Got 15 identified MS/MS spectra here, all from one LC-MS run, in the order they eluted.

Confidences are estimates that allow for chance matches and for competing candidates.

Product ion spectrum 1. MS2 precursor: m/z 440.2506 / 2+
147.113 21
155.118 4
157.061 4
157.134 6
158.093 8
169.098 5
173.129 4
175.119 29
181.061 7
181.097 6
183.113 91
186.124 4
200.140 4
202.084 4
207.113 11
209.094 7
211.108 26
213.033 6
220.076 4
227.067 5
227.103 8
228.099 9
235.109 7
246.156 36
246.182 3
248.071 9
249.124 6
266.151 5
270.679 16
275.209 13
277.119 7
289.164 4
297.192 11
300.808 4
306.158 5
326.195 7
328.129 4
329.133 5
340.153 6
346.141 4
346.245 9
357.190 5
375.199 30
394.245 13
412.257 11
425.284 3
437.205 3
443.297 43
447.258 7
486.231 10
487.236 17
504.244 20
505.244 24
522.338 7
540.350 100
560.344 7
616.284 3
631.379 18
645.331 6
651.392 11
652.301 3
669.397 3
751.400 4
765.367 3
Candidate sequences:
1. (pyro)-QVEPPAKK	0.99
Mods: cyclisation to pyroglutamate on the N-terminus
Error: +0.5 ppm
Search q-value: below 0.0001
Fragment assignments: 147.113 -> y1, 275.209 -> y2, 346.245 -> y3, 443.297 -> y4, 540.350 -> y5, 270.679 -> y5 2+, 669.397 -> y6, 211.108 -> b2, 340.153 -> b3, 437.205 -> b4, 425.284 -> y4-H2O, 651.392 -> y6-H2O, 326.195 -> y6-H2O 2+, 183.113 -> a2, 169.098 -> int. PA, 200.140 -> int. AK, 209.094 -> int. EP-H2O, 227.103 -> int. EP, 266.151 -> int. PPA, 297.192 -> int. PAK, 394.245 -> int. PPAK

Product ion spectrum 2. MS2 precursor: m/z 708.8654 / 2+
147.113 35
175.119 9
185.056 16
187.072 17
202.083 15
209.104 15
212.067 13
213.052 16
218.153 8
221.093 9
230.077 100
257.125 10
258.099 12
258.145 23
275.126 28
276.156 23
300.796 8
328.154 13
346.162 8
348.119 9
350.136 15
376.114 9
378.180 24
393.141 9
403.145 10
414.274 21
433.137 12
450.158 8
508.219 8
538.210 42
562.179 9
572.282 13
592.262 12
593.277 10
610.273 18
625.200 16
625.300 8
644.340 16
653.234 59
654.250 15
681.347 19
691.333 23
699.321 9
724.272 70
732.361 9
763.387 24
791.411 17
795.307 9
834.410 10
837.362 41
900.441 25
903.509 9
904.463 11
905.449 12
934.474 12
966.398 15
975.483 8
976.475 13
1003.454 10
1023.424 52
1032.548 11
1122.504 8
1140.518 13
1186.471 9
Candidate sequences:
1. AGQQEGFREPGLK	0.90
Mods: none
Error: +0.4 ppm
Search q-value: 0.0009
Fragment assignments: 147.113 -> y1, 414.274 -> y4, 903.509 -> y8, 1032.548 -> y9, 257.125 -> b3, 1003.454 -> b9, 1140.518 -> b11-NH3
Probable co-eluting peptide: DNYGELADC(cam)C(cam)AK, 2+, precursor 708.28. Ions: 218.153 -> y2, 230.077 -> b2, 378.180 -> y3, 393.141 -> b3, 538.210 -> y4, 724.272 -> y6, 837.362 -> y7, 966.398 -> y8, 1023.424 -> y9

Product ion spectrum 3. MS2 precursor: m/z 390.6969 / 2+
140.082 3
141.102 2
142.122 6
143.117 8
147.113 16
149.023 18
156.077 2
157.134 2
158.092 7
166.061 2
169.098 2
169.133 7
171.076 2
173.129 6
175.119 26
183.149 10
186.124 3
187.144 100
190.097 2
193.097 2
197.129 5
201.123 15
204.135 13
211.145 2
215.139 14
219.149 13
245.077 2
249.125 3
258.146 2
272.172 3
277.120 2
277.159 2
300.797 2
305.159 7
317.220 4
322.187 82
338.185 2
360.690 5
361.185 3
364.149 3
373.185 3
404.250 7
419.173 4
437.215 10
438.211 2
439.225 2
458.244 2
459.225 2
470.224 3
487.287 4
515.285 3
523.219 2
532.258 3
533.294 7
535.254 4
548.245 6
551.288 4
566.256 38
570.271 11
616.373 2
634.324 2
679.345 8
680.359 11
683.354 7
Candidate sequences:
1. TQM(ox)SLGK	0.90
Mods: oxidation on M3
Error: -7.0 ppm
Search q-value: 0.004
Fragment assignments: 147.113 -> y1, 204.135 -> y2, 317.220 -> y3, 404.250 -> y4, 551.288 -> y5, 679.345 -> y6, 186.124 -> y2-H2O, 487.287 -> y5-CH4SO

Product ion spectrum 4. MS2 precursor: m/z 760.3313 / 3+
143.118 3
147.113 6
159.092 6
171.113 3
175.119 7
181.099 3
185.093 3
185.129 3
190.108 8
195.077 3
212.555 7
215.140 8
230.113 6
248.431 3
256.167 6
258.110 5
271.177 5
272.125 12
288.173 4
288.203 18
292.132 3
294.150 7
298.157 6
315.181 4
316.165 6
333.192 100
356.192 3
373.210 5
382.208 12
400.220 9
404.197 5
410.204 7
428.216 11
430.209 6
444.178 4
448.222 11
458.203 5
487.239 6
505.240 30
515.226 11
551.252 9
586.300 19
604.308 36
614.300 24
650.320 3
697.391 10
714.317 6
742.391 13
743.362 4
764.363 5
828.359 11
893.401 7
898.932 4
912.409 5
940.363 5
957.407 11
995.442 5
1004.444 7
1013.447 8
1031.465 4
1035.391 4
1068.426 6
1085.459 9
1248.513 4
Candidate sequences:
1. LGTQPDSGSSTYQENYEQM(ox)K	0.99
Mods: oxidation on M19
Error: +1.1 ppm
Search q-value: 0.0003
Species: Rattus norvegicus
Fragment assignments: 147.113 -> y1, 294.150 -> y2, 551.252 -> y4, 714.317 -> y5, 828.359 -> y6, 957.407 -> y7, 1085.459 -> y8, 1248.513 -> y9, 171.113 -> b2, 400.220 -> b4, 1031.465 -> b11, 404.197 -> y3-H2O, 650.320 -> y5-CH4SO, 764.363 -> y6-CH4SO, 893.401 -> y7-CH4SO, 940.363 -> y7-NH3, 1068.426 -> y8-NH3, 382.208 -> b4-H2O, 912.409 -> b10-H2O, 1013.447 -> b11-H2O, 143.118 -> a2

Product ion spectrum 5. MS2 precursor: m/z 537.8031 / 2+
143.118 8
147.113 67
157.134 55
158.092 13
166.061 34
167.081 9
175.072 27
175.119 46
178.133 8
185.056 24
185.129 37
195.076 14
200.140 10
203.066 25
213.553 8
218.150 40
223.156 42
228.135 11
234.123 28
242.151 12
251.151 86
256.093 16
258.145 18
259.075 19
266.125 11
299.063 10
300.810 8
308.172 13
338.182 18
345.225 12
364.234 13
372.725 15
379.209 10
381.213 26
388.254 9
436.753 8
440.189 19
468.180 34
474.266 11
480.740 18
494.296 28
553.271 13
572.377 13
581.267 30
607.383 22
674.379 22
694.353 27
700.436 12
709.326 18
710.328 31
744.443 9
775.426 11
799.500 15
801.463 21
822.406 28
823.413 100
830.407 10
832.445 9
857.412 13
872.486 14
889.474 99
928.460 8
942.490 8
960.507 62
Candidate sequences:
1. QM(ox)VQAILQK	0.85
2. none of these	0.15
Mods: oxidation on M2
Error: +1.2 ppm
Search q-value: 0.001
Species: Rattus norvegicus
Fragment assignments: 147.113 -> y1, 388.254 -> y3, 572.377 -> y5, 700.436 -> y6, 799.500 -> y7, 258.145 -> y2-NH3, 259.075 -> b2-NH3

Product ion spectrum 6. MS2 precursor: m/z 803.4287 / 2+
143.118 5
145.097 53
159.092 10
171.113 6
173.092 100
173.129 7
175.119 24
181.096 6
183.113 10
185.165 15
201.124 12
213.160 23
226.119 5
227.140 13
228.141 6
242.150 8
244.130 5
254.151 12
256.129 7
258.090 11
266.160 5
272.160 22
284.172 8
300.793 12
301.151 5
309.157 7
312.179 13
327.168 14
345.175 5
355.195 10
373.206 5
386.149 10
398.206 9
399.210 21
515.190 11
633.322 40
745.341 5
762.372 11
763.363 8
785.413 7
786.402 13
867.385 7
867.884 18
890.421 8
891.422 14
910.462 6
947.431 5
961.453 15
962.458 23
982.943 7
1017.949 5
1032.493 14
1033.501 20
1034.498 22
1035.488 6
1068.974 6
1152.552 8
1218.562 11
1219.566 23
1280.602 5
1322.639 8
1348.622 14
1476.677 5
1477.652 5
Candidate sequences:
1. LVLQNGAHEVFNHK	0.90
Mods: none
Error: +0.3 ppm
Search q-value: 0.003
Species: Rattus norvegicus
Fragment assignments: 284.172 -> y2, 910.462 -> y7, 1152.552 -> y10, 1280.602 -> y11, 213.160 -> b2, 266.160 -> y2-H2O, 185.165 -> a2
Probable co-eluting peptide: TAVTAAGTPC(cam)QEWAAQEPHSHR, 3+, precursor 802.37. Ions: 173.092 -> b2, 175.119 -> y1, 272.160 -> b3, 312.179 -> y2, 373.206 -> b4, 399.210 -> y3, 633.322 -> y5, 890.421 -> y7, 1032.493 -> y9

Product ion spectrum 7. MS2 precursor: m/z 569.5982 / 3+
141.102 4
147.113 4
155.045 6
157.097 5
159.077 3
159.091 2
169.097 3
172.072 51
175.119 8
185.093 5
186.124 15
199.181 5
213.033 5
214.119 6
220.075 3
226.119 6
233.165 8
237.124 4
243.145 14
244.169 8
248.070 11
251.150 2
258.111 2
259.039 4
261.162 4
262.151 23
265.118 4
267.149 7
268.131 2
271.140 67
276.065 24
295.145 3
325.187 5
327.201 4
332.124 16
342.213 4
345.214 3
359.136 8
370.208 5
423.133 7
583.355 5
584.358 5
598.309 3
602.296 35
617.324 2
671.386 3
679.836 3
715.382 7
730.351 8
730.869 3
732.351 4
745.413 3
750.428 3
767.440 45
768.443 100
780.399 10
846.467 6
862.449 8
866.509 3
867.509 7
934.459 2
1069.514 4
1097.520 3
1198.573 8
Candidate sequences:
1. SC(cam)TYTYLLGDRDSR	0.90
Mods: carbamidomethylation on C2
Error: -0.1 ppm
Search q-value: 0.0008
Species: Rattus norvegicus
Fragment assignments: 175.119 -> y1, 262.151 -> y2, 598.309 -> y10 2+, 679.836 -> y11 2+, 730.351 -> y12 2+, 248.070 -> b2, 220.075 -> a2
Probable co-eluting peptide: GNVVPSPLPTR, 2+, precursor 568.83. Ions: 172.072 -> b2, 271.140 -> b3, 370.208 -> b4, 583.355 -> y5, 767.440 -> y7, 866.509 -> y8

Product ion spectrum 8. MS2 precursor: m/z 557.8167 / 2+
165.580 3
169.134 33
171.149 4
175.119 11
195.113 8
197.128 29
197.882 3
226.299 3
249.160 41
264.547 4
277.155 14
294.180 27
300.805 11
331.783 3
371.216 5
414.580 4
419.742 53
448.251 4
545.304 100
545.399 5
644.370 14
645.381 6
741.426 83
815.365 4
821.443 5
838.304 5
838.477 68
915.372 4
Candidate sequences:
1. LYPPVPSVSR	0.99
Mods: none
Error: +0.5 ppm
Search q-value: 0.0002
Fragment assignments: 175.119 -> y1, 448.251 -> y4, 545.304 -> y5, 644.370 -> y6, 741.426 -> y7, 371.216 -> y7 2+, 838.477 -> y8, 419.742 -> y8 2+, 277.155 -> b2, 821.443 -> y8-NH3, 249.160 -> a2, 169.134 -> int. PV-CO, 195.113 -> int. PP, 197.128 -> int. PV, 294.180 -> int. PPV

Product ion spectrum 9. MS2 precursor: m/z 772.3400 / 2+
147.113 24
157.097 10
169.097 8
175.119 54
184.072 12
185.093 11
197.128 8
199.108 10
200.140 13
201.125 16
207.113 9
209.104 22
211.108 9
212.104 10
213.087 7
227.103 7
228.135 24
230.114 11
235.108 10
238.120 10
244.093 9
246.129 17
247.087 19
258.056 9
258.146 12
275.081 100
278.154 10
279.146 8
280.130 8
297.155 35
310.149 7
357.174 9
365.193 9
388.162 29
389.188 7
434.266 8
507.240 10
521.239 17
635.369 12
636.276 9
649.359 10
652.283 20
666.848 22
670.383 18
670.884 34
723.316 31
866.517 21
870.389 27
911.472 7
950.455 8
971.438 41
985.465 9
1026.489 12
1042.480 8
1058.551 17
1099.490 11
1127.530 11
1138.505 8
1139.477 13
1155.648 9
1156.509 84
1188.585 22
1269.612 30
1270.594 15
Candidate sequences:
1. NC(cam)IGQTFAMNEMK	0.99
Mods: carbamidomethylation on C2
Error: +1.6 ppm
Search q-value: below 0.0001
Fragment assignments: 147.113 -> y1, 278.154 -> y2, 521.239 -> y4, 652.283 -> y5, 723.316 -> y6, 870.389 -> y7, 971.438 -> y8, 1099.490 -> y9, 1156.509 -> y10, 1269.612 -> y11, 275.081 -> b2, 388.162 -> b3, 389.188 -> y3-H2O, 1138.505 -> y10-H2O, 1139.477 -> y10-NH3, 258.056 -> b2-NH3, 247.087 -> a2, 212.104 -> int. QT-H2O, 230.114 -> int. QT, 244.093 -> int. NE

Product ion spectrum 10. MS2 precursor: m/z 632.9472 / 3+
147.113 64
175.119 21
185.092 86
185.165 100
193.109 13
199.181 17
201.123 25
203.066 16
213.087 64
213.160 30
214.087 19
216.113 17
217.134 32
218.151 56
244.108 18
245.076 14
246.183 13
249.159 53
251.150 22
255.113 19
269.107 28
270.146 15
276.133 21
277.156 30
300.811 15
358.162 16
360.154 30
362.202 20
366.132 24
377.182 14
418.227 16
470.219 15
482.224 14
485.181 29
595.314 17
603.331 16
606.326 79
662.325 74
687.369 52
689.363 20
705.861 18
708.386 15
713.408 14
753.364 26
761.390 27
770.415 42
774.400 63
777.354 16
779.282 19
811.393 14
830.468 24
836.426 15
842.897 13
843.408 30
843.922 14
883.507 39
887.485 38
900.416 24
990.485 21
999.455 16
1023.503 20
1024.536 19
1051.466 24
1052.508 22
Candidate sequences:
1. HMSEFM(ox)QC(cam)NLDELVK	0.90
Mods: oxidation on M6 and carbamidomethylation on C8
Error: -1.0 ppm
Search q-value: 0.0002
Species: Rattus norvegicus
Fragment assignments: 147.113 -> y1, 246.183 -> y2, 603.331 -> y5, 830.468 -> y7, 990.485 -> y8, 269.107 -> b2, 485.181 -> b4, 779.282 -> b6

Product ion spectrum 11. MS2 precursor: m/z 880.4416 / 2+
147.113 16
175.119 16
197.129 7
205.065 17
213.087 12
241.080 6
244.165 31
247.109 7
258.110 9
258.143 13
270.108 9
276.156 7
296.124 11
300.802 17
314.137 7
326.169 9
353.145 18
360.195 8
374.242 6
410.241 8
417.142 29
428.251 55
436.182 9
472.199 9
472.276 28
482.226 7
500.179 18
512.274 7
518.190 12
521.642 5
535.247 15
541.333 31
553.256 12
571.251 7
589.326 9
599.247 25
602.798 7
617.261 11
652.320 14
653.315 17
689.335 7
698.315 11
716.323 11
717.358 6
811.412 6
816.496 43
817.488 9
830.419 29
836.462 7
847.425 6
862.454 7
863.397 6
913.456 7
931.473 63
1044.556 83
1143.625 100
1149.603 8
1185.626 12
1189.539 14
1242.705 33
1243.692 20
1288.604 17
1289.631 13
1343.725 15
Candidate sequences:
1. M(ox)GPDTVVITSSDLPSPK	0.99
Mods: oxidation on M1
Error: -1.3 ppm
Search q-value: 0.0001
Fragment assignments: 147.113 -> y1, 244.165 -> y2, 428.251 -> y4, 541.333 -> y5, 830.419 -> y8, 931.473 -> y9, 1044.556 -> y10, 1143.625 -> y11, 1242.705 -> y12, 1343.725 -> y13, 205.065 -> b2, 417.142 -> b4, 518.190 -> b5, 617.261 -> b6, 716.323 -> b7, 410.241 -> y4-H2O, 913.456 -> y9-H2O, 353.145 -> b4-CH4SO, 500.179 -> b5-H2O, 599.247 -> b6-H2O, 698.315 -> b7-H2O, 811.412 -> b8-H2O, 213.087 -> int. PD, 270.108 -> int. GPD, 296.124 -> int. PDT-H2O, 314.137 -> int. PDT, 326.169 -> int. DLP, 512.274 -> int. PDTVV

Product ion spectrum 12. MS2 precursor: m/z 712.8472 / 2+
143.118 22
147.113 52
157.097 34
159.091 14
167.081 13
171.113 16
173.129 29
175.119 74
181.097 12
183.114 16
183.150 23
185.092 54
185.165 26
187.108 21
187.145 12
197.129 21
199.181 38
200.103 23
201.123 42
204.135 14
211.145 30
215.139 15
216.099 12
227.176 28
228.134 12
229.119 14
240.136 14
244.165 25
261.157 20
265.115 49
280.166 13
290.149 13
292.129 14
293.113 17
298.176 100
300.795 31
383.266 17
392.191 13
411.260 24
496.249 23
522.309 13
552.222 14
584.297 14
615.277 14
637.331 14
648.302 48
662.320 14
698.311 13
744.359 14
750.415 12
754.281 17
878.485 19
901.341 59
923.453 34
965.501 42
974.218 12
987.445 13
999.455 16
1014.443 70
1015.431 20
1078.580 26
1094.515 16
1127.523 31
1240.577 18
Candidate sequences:
1. SPLIIFSDC(cam)NMK	0.99
Mods: carbamidomethylation on C9
Error: -2.9 ppm
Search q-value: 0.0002
Species: Rattus norvegicus
Fragment assignments: 147.113 -> y1, 392.191 -> y3, 552.222 -> y4, 754.281 -> y6, 901.341 -> y7, 1014.443 -> y8, 1127.523 -> y9, 185.092 -> b2, 298.176 -> b3, 411.260 -> b4, 167.081 -> b2-H2O, 280.166 -> b3-H2O, 157.097 -> a2, 383.266 -> a4

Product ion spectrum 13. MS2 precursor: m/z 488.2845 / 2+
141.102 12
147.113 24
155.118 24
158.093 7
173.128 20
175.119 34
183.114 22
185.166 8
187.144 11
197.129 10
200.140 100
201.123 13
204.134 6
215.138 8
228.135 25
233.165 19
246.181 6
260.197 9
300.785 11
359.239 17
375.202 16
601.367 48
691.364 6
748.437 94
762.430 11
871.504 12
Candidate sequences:
1. NLFLEALR	0.90
Mods: none
Error: -0.5 ppm
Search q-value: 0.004
Species: Rattus norvegicus
Fragment assignments: 175.119 -> y1, 359.239 -> y3, 601.367 -> y5, 748.437 -> y6, 228.135 -> b2, 375.202 -> b3, 158.093 -> y1-NH3, 200.140 -> a2

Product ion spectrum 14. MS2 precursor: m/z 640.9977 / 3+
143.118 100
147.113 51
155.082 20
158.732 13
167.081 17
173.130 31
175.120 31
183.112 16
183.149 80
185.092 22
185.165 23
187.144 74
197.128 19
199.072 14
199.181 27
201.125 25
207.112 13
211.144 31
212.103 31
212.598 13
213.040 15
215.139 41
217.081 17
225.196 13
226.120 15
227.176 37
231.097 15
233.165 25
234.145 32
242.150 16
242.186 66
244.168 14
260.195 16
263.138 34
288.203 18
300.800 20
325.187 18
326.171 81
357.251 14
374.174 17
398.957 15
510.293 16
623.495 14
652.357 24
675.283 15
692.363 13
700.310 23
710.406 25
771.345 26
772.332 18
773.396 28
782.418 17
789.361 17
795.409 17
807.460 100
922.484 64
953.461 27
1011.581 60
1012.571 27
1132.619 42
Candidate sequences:
1. TLQGTC(cam)GAPIDPSIYLSK	0.90
Mods: carbamidomethylation on C6
Error: +2.6 ppm
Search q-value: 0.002
Species: Rattus norvegicus
Fragment assignments: 147.113 -> y1, 234.145 -> y2, 510.293 -> y4, 710.406 -> y6, 807.460 -> y7, 922.484 -> y8, 1132.619 -> y10, 215.139 -> b2, 789.361 -> b8, 197.128 -> b2-H2O, 325.187 -> b3-H2O, 326.171 -> b3-NH3, 700.310 -> b7-H2O, 771.345 -> b8-H2O, 772.332 -> b8-NH3, 187.144 -> a2, 226.120 -> int. GAP

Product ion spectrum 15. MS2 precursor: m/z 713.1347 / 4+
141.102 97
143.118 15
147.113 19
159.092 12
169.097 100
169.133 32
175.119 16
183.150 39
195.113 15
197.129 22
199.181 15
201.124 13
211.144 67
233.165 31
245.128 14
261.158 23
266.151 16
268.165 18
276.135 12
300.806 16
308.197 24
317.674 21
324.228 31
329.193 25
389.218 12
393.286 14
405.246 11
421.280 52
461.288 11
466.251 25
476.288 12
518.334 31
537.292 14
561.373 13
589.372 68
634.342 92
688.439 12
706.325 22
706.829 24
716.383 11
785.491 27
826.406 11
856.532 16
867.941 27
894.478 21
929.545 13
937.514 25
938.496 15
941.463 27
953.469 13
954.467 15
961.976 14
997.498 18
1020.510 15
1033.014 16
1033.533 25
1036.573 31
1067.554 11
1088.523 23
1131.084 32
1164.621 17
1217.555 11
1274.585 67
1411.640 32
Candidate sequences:
1. APPPLLPVAASTPILHGEFGSYPAHGPR	0.99
Mods: none
Error: +2.5 ppm
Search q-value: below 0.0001
Species: Rattus norvegicus
Fragment assignments: 175.119 -> y1, 329.193 -> y3, 466.251 -> y4, 537.292 -> y5, 634.342 -> y6, 317.674 -> y6 2+, 941.463 -> y9, 1088.523 -> y10, 1217.555 -> y11, 1274.585 -> y12, 1411.640 -> y13, 706.325 -> y13 2+, 867.941 -> y16 2+, 961.976 -> y18 2+, 997.498 -> y19 2+, 1033.014 -> y20 2+, 1131.084 -> y22 2+, 894.478 -> y26 3+, 169.097 -> b2, 266.151 -> b3, 476.288 -> b5, 589.372 -> b6, 785.491 -> b8, 856.532 -> b9, 953.469 -> y18-NH3 2+, 141.102 -> a2, 561.373 -> a6, 169.133 -> int. PV-CO, 183.150 -> int. PL-CO, 195.113 -> int. PP, 197.129 -> int. PV, 211.144 -> int. PL, 268.165 -> int. PVA, 308.197 -> int. PPL, 324.228 -> int. PLL, 405.246 -> int. PPPL, 421.280 -> int. PPLL, 461.288 -> int. PILH, 518.334 -> int. PPPLL, 706.829 -> y13 2+ isotope

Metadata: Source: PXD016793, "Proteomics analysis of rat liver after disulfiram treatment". Organism of origin: Rattus norvegicus. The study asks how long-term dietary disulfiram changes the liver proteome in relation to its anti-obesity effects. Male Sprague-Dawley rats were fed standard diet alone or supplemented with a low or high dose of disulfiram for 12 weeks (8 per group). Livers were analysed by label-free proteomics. Sample conditions: strain: Sprague-Dawley; material: liver; treatment: disulfiram; dose: 100 mg/kg body weight; medium: standard diet; time: 12 weeks. Digested with trypsin. Fragment spectra were generated by HCD and measured on Q Exactive.